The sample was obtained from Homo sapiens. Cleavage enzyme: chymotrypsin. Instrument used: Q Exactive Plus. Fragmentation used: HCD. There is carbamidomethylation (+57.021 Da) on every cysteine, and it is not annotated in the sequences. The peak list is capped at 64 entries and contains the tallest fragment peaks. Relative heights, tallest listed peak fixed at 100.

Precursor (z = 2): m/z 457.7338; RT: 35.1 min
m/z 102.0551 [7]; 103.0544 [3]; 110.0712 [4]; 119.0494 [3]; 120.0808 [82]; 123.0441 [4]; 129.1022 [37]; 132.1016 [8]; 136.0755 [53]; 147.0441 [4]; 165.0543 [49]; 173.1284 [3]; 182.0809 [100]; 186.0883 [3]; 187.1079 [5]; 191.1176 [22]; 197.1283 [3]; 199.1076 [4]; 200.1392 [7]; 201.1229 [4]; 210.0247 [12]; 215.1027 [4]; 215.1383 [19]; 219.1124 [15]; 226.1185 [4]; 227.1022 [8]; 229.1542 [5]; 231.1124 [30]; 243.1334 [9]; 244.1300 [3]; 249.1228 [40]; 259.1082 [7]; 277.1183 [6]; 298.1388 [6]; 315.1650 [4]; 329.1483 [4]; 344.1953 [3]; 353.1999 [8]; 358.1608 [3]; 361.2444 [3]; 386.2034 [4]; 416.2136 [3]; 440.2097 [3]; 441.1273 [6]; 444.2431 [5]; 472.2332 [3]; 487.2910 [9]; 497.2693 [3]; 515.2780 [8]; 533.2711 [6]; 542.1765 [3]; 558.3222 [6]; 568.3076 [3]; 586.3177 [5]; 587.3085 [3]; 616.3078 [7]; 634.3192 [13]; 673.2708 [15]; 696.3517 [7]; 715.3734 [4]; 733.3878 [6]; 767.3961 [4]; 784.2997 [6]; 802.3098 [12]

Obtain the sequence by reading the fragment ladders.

For precursor m/z 457.7338 and charge 2+: neutral mass 913.453 Da.

y ladder, read from the C-terminal end, beginning with water plus a proton (19.018):
y1 182.0809: +163.0631 = Y
y 696.3517: +514.2708 = a gap (residues unknown)
y 767.3961: +71.0444 = A
From: last y ion; to: whole peptide (MH+); difference: 147.06 = F

b series, N-terminal residue first, counted from a proton (1.007):
b2 219.1124: +218.1051 = a gap, perhaps A + F
b 533.2711: +314.1587 = a gap, perhaps K + W
b 634.3192: +101.0481 = T
b 733.3878: +99.0686 = V
From the end of the b ladder to the whole peptide (MH+, less water): 163.06 = Y

Result: FA[gap 314.1587]TVY, incomplete where a mass is shown.

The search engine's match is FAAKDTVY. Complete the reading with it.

314.1587 = AKD (calculated 314.159)
Calculated mass 913.455 Da; observed 913.453 Da.

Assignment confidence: 0.99
Annotation:
imm. F: 120.0808
imm. Y: 136.0755
internal-TV-CO: 173.1284
y(1): 182.0809
a(2): 191.1176
internal-AK: 200.1392
internal-TV: 201.1229
b(2): 219.1124
internal-KD: 244.1300
internal-AKD: 315.1650
internal-AAKD: 386.2034
internal-AKDT: 416.2136
internal-KDTV: 444.2431
b(5): 533.2711
b(6)-H2O: 616.3078
b(6): 634.3192
y(6): 696.3517
b(7)-H2O: 715.3734
b(7): 733.3878
y(7): 767.3961